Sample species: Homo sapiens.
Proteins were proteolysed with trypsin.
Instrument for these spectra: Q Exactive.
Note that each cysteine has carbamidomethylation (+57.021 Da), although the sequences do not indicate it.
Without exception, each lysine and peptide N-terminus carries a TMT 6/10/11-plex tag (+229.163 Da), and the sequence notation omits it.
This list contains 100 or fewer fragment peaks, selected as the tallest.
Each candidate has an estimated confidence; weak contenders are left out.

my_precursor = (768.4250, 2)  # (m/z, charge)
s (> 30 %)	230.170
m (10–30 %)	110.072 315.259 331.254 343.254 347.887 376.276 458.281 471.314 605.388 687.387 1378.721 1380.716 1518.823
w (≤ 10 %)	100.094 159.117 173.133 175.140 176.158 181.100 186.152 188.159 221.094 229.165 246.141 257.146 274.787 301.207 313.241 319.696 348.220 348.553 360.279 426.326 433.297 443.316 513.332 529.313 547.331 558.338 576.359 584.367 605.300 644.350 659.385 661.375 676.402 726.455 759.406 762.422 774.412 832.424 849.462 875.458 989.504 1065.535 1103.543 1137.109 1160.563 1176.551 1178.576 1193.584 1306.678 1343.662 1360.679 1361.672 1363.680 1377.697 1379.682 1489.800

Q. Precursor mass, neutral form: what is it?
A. Neutral mass = 2 × (m/z − 1.00728) = 1534.835 Da.

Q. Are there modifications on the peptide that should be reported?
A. No modifications to list.

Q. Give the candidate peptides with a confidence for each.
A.
1. LQSESTNNGK 99%

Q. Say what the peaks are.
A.
cleaved tag: 230.170
b1: 343.254
y1: 376.276
a1: 315.259
b2: 471.314
b4: 687.387
y2: 433.297
y8: 1065.535
y6: 849.462
y4: 661.375
y9: 1193.584
y5: 762.422
b3: 558.338
y9-17: 1176.551
y3: 547.331
precursor-18^2: 759.406
b5: 774.412
b7: 989.504
b9: 1160.563
a4: 659.385
b8: 1103.543
a2: 443.316
y4-17: 644.350
b6: 875.458
y6-17: 832.424